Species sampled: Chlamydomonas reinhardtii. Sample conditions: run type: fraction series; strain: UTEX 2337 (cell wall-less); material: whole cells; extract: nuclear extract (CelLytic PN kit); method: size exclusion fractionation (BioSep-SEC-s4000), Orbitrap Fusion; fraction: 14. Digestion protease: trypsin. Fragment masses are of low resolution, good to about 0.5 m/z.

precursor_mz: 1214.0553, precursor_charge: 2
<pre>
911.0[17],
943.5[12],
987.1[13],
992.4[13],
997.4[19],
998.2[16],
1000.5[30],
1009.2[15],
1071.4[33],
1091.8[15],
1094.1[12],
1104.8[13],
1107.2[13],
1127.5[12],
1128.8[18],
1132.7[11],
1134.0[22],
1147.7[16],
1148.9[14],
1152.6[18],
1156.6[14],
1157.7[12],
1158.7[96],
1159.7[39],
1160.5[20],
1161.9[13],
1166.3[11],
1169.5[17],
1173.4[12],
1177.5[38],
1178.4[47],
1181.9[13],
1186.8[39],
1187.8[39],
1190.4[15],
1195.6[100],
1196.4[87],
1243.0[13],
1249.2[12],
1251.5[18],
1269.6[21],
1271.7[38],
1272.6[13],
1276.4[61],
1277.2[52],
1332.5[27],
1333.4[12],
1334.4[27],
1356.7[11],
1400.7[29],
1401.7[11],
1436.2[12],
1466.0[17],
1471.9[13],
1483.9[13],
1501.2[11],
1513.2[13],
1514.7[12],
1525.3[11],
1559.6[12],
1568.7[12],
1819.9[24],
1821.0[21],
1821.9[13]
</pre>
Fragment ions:
* 1000.5 = y8
* 1071.4 = y9 +A
* 1158.7 = y10 +S
* 1271.7 = y11 +L
* 1400.7 = y12 +E
* 1471.9 = y13 +A
* 1156.6 = b11
* 1269.6 = b12 +L
* 1356.7 = b13 +S
* 1251.5 = b12-18
* 1157.7 = b11 isotope
* 1159.7 = y10 isotope
* 1272.6 = y11 isotope
* 1401.7 = y12 isotope
Peptide call: GFFTADDDSAELSANDEWVPLK [strong, 90%]
Modified residues: none | Formula: C108H155N25O39 | Mass error: +1.9 ppm | Matched intensity: 26% | Backbone bonds with an ion: 6 of 21 | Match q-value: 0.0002 | Protein: Flagellar radial spoke protein 6 (RSP6, Q01657) | Protein positions: 268-289 | Taxon: Chlamydomonas reinhardtii | Observed mass: 2426.096 Da | Order taken from the database: G1-S9, N15-K22